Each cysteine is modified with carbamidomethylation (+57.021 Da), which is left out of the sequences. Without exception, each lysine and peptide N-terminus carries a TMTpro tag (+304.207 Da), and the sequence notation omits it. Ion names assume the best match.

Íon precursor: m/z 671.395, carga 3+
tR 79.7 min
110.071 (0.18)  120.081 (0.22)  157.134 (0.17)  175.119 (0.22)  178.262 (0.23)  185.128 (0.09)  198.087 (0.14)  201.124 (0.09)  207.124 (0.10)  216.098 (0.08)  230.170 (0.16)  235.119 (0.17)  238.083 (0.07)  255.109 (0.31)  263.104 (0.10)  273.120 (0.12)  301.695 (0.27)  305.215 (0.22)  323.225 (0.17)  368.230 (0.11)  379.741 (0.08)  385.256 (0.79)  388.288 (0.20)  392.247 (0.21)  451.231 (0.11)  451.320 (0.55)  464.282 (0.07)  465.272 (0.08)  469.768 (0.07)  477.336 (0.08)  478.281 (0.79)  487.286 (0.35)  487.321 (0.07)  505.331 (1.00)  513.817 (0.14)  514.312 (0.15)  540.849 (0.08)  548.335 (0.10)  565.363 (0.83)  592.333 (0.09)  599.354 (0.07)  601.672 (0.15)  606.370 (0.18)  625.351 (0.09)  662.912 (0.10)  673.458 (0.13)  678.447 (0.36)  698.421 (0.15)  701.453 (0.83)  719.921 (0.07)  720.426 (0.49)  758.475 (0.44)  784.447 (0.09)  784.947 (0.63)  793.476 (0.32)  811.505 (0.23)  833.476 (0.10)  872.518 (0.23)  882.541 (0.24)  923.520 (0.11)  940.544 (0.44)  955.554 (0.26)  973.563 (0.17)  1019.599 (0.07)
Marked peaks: y1 +K = 451.320, y2 +N = 565.363, y3 +L = 678.447, y4 +D = 793.476, y5 +F = 940.544, b1 +S = 392.247, b2 +L = 505.331, b4 +PV = 701.453, b5 +G = 758.475, b6 +N = 872.518, b7 +T = 973.563, y2-NH3 = 548.335, y5-NH3 = 923.520, b2-H2O = 487.321, b7-H2O = 955.554, a2 = 477.336, a4 = 673.458, NT-H2O internal = 198.087, TV internal = 201.124, NT internal = 216.098, GNT-H2O internal = 255.109, FD internal = 263.104, GNT internal = 273.120, immonium F = 120.081, tag ion = 305.215
Putative peptide: SLPVGNTVFDLNK (99%)
Theoretical neutral mass: 2011.1599 Da | Protein's organism: Mus musculus

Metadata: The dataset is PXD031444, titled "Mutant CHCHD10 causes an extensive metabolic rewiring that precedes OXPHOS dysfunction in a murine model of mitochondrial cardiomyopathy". Origin (species): Mus musculus. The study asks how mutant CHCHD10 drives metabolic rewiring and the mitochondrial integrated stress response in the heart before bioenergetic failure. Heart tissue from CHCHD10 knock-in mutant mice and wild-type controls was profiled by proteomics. enzyme=trypsin. These are HCD spectra acquired on Orbitrap Fusion Lumos.